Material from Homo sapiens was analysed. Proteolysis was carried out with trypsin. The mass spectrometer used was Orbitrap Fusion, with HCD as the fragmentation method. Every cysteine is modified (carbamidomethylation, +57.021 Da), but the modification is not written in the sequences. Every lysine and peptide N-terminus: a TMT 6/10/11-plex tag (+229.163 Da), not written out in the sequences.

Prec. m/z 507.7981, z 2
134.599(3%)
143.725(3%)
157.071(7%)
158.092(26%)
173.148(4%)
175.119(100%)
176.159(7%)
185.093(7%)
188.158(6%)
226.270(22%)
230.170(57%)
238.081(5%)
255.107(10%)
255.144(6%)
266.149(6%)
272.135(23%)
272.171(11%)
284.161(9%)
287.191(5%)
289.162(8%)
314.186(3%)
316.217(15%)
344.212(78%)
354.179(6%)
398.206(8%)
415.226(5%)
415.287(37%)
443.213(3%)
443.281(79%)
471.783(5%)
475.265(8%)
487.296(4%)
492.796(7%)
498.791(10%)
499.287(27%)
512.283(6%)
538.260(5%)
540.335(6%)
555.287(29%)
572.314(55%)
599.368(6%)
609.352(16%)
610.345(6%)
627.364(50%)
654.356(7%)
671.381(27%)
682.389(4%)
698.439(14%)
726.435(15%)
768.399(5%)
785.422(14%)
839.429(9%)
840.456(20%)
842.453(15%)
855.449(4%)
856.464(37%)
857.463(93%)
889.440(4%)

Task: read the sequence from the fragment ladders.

Precursor m/z 507.7981, charge 2+, neutral mass 1013.582 Da.

Stepping through the y ions from the C-terminus, beginning from water plus a proton (19.018):
y1 175.119: +156.101 = R
y2 289.162: +114.043 = N
y4 475.265: +186.103 = tentatively S + V, order unknown
y5 572.314: +97.049 = P
y6 671.381: +99.067 = V
Going from the last y ion to the whole peptide (MH+): 343.21 = N with the terminal +229.16

b ladder as read from the N-terminus, with a proton (1.007) as the base:
b1 344.212: +343.205 = N with the terminal +229.16
b2 443.281: +99.069 = V
b3 540.335: +97.054 = P
b4 627.364: +87.029 = S
b5 726.435: +99.071 = V
Whole peptide (MH+, less water) minus the last b ion: 270.14 = tentatively N + R, order unknown

Sequence matched: NVPSVNR (theoretical mass 1013.582 Da).

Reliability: very strong
Fragment annotation:
158.092 y1-NH3
175.119 y1
185.093 internal PS
230.170 cleaved tag
266.149 internal VPS-H2O
272.135 y2-NH3
284.161 internal VPS
289.162 y2
316.217 a1
344.212 b1
398.206 internal PSVN
415.287 a2
443.281 b2
475.265 y4
498.791 precursor-H2O²⁺
499.287 precursor-NH3²⁺
540.335 b3
555.287 y5-NH3
572.314 y5
599.368 a4
609.352 b4-H2O
610.345 b4-NH3
627.364 b4
654.356 y6-NH3
671.381 y6
698.439 a5
726.435 b5